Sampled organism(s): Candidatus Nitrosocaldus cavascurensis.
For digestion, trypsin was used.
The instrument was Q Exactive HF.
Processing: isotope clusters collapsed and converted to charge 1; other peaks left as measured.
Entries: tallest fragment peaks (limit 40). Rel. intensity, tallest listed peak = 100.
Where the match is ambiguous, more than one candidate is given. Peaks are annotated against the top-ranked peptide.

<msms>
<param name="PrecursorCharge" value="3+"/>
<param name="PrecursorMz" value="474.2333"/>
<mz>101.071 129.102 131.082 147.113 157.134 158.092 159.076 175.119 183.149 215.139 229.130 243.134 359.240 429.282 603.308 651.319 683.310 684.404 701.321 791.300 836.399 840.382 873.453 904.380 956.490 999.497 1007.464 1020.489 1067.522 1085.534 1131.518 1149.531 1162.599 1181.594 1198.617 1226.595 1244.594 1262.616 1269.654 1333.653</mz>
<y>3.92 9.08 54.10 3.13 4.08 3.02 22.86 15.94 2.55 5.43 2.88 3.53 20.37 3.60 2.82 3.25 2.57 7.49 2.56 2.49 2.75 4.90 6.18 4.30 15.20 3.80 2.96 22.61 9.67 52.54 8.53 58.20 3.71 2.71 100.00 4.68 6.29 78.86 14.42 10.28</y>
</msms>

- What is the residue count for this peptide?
  Peptide length = 12 residues.

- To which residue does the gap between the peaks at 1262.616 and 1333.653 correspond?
  Gap 71.037: alanine (A), residue mass 71.037.

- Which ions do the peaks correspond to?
  y1 (175.119), y3 (359.240), y5 (603.308), y7 (873.453), y8 (1020.489), y9 (1149.531), y10 (1262.616), y11 (1333.653), b2 (159.076), y1-NH3 (158.092), y2-NH3 (229.130), y8-CH4SO (956.490), y9-CH4SO (1085.534), y9-H2O (1131.518), y10-CH4SO (1198.617), y10-H2O (1244.594), y11-CH4SO (1269.654), a2 (131.082), int LE-CO (215.139), int LE (243.134)

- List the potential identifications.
  - SALEM(+15.99)NREDLAR: 0.99

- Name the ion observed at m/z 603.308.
  m/z 603.308 is assigned as y5, that is, the last 5 residues (EDLAR), charge 1+.

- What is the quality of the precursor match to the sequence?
  From the calculated m/z, 474.2332, an error of +0.3 ppm follows.